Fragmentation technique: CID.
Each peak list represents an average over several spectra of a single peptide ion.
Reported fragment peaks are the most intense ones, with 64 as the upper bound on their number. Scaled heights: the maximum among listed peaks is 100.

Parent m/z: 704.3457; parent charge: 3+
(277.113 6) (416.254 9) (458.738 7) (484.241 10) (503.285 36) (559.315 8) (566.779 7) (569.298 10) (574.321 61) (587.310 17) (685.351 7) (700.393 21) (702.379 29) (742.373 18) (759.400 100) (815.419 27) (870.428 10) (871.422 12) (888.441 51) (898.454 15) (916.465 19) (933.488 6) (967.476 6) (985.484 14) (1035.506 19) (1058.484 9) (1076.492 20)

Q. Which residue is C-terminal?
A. Arginine [R].

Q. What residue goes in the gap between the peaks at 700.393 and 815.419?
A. Here the gap is 115.026, a match for aspartate (D) with its residue mass of 115.027.

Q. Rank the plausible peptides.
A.
1) APAFSILDTC[Carbamidomethyl]FEGQASQLR - confident, 99%

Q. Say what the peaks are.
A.
416.254 y3
503.285 y4
574.321 y5
702.379 y6
759.400 y7
888.441 y8
1035.506 y9
587.310 b6
700.393 b7
815.419 b8
916.465 b9
1076.492 b10
685.351 y6-NH3
742.373 y7-NH3
870.428 y8-H2O
871.422 y8-NH3
569.298 b6-H2O
898.454 b9-H2O
1058.484 b10-H2O
559.315 a6
277.113 internal-FE

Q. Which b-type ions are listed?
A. b6, b7, b8, b9 and b10.

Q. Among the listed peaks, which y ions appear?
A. y3, y4, y5, y6, y7, y8 and y9.

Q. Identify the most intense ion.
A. The ion at m/z 759.400 is y7, corresponding to the last 7 residues (GQASQLR), charge 1+.